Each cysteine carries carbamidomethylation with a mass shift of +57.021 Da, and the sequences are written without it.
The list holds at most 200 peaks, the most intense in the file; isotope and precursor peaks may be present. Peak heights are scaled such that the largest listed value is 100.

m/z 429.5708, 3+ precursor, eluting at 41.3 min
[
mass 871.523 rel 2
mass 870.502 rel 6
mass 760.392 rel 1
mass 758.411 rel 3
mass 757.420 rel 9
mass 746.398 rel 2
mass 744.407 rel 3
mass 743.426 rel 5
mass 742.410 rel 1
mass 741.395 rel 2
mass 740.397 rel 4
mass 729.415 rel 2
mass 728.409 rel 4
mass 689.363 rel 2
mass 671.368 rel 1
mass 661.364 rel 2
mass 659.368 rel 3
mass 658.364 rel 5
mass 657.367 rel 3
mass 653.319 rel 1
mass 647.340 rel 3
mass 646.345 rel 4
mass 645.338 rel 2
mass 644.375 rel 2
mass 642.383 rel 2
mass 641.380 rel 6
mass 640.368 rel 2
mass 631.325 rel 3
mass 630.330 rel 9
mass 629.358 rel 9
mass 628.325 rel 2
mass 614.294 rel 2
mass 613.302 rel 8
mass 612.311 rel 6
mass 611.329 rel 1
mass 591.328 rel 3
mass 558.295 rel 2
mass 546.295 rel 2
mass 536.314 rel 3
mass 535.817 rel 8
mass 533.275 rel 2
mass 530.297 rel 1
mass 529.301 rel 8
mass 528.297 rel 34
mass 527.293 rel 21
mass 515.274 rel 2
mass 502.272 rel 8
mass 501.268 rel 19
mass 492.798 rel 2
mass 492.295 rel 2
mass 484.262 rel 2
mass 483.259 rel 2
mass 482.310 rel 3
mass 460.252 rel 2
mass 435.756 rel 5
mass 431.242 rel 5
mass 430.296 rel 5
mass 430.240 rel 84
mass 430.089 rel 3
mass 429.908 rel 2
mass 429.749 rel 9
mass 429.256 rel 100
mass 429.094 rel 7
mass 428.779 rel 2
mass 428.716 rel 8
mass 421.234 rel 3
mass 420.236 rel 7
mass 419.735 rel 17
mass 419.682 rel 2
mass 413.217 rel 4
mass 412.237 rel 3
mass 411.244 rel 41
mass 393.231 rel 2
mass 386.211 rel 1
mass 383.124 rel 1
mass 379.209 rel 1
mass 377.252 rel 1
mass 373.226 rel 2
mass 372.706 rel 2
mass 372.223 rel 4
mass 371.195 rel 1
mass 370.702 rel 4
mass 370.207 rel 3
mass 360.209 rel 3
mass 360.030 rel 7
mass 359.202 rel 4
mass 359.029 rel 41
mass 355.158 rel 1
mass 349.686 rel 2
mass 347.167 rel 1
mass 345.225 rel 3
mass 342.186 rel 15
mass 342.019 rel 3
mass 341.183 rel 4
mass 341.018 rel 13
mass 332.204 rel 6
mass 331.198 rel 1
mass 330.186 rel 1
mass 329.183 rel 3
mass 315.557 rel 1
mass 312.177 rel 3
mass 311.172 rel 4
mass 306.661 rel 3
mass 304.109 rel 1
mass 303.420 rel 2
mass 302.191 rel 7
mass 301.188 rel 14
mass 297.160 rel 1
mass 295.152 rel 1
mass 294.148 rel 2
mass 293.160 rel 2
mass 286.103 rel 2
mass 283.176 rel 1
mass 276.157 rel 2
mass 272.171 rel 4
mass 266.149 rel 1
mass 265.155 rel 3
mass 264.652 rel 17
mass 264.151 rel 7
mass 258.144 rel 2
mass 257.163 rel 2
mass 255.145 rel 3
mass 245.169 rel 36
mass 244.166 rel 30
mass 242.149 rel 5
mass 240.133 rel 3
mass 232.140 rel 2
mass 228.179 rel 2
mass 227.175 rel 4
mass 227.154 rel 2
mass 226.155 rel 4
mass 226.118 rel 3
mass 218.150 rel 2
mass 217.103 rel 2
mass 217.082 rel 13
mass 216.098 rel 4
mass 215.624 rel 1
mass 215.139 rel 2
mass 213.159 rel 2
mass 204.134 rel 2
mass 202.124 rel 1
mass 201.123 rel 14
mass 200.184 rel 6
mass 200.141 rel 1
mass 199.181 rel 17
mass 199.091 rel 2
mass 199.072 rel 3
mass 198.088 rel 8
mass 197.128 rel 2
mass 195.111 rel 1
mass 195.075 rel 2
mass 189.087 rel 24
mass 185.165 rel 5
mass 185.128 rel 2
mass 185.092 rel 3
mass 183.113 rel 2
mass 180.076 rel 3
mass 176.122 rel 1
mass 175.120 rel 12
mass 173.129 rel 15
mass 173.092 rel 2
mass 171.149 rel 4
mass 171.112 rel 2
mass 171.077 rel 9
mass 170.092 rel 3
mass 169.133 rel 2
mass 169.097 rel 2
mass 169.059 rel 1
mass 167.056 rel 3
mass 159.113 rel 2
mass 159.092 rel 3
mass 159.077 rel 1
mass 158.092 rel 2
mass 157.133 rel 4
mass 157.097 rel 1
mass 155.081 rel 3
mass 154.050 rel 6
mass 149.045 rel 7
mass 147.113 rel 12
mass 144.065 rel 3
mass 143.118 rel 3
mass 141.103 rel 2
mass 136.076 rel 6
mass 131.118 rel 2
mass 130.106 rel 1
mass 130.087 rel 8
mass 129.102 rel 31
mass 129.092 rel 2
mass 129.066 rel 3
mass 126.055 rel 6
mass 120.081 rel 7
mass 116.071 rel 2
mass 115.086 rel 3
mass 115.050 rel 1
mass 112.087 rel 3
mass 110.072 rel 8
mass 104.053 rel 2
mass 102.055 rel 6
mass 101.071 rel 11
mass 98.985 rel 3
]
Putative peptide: SESLIQKPQEK (confidence 0.99)
Calculated monoisotopic mass: 1285.6878 Da | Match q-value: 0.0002 | Protein match: Tyrosine-protein phosphatase non-receptor type 13 (PTPN13, Q12923) | Residues: 2132-2142 | Organism: Homo sapiens | Neutral mass: 1285.691 Da | Stretches of unproven order: S1-E2, P8-Q9
Assignments: imm(Q) 101.07 | imm(E) 102.06 | y1-18 129.10 | y1-17 130.09 | y1-18 isotope 130.11 | y1 147.11 | a2 189.09 | b2-18 199.07 | b2 217.08 | y2-18 258.14 | y2 276.16 | b3-18 286.10 | b3 304.11 | y6-18^2 370.21 | y6-17^2 370.70 | y6^2 379.21 | y7^2 435.76 | y4-18 483.26 | y8^2 492.30 | y8^2 isotope 492.80 | y4 501.27 | y4 isotope 502.27 | y9-17^2 527.29 | y9^2 535.82 | y9^2 isotope 536.31 | y10-18^2 591.33 | y5 629.36 | y6-17 740.40 | y6-17 isotope 741.40 | y6 757.42 | y7 870.50

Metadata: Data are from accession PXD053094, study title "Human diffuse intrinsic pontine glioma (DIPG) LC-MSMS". Sample species: Homo sapiens. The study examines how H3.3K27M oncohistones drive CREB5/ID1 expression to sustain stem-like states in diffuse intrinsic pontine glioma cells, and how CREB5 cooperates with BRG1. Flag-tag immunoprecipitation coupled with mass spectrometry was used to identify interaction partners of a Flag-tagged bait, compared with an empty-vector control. Experimental condition: material: anti-Flag immunoprecipitate from whole-cell lysate; extract: Flag affinity pull-down, SDS-PAGE gel bands. Peptides were produced with trypsin as the protease. These are HCD spectra acquired on Q Exactive HF.